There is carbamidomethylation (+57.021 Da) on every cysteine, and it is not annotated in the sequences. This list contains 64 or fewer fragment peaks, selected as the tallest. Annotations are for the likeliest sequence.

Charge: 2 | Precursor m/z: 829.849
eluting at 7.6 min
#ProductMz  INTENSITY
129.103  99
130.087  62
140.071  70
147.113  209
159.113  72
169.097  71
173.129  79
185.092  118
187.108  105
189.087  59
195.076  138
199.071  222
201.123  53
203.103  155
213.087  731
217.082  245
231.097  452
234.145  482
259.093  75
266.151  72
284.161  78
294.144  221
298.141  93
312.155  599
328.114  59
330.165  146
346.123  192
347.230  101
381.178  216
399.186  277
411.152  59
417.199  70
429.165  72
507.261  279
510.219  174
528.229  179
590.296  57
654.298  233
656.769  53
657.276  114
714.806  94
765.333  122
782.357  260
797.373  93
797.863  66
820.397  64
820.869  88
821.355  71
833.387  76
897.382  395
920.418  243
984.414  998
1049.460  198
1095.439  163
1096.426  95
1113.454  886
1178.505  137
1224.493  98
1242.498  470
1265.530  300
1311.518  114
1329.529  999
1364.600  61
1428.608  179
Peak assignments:
147.113 → y1 +K
234.145 → y2 +S
347.230 → y3 +L
507.261 → y4 +C
654.298 → y5 +M[Oxidation]
782.357 → y6 +Q
897.382 → y7 +D
984.414 → y8 +S
1113.454 → y9 +E
1242.498 → y10 +E
1329.529 → y11 +S
1428.608 → y12 +V
714.806 → y12++
765.333 → y13++ +T
231.097 → b2 +ET
330.165 → b3 +V
417.199 → b4 +S
129.103 → y1-H2O
130.087 → y1-NH3
590.296 → y5-CH4SO
833.387 → y7-CH4SO
920.418 → y8-CH4SO
1049.460 → y9-CH4SO
1095.439 → y9-H2O
1096.426 → y9-NH3
1178.505 → y10-CH4SO
1224.493 → y10-H2O
1265.530 → y11-CH4SO
1311.518 → y11-H2O
1364.600 → y12-CH4SO
213.087 → b2-H2O
312.155 → b3-H2O
399.186 → b4-H2O
528.229 → b5-H2O
657.276 → b6-H2O
203.103 → a2
159.113 → internal VS-CO
169.097 → internal VS-H2O
173.129 → internal TV-CO
187.108 → internal VS
189.087 → internal SE-CO
199.071 → internal SE-H2O
201.123 → internal TV
217.082 → internal SE
259.093 → internal EE
328.114 → internal SEE-H2O
346.123 → internal SEE
Putative peptide: ETVSEESDQM[Oxidation]CLSK
Probability correct: 0.99
Could also be: none found
PTMs: oxidation on M10 | Chemical formula: C64H107N17O30S2 | Bond coverage: 13 of 13 | Neutral mass: 1657.683 Da

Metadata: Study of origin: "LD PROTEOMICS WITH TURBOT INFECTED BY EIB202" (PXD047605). The origin of the sample is Scophthalmus maximus. Sample details: material: liver lipid droplets; time: 48 hours post-injection; treatment: PBS injection (control). The proteins were cleaved with trypsin. MS/MS on Q Exactive HF, fragmentation by HCD.